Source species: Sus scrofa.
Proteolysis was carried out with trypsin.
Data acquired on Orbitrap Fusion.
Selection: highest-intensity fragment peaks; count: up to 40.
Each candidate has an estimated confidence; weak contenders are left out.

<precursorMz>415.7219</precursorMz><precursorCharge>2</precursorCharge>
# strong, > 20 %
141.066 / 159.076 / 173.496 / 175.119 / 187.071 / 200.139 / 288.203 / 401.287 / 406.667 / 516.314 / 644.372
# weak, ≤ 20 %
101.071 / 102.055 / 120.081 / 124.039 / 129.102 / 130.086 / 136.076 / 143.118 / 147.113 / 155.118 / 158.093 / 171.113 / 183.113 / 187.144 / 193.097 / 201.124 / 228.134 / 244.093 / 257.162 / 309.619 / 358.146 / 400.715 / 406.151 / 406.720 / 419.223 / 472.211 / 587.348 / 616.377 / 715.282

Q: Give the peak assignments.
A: 175.119 [y1 +R], 288.203 [y2 +L], 401.287 [y3 +L], 516.314 [y4 +D], 587.348 [y5 +A], 644.372 [y6 +G], 187.071 [b2 +GE], 244.093 [b3 +G], 158.093 [y1-NH3], 159.076 [a2], 406.720 [precursor-H2O 2+], 102.055 [immonium E]

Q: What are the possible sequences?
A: GEGADLLR
Conf.: confident, 99%
Close rivals: nothing close

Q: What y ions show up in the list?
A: y1, y2, y3, y4, y5 and y6.

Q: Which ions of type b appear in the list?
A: b2 and b3.

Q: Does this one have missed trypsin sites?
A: It has none.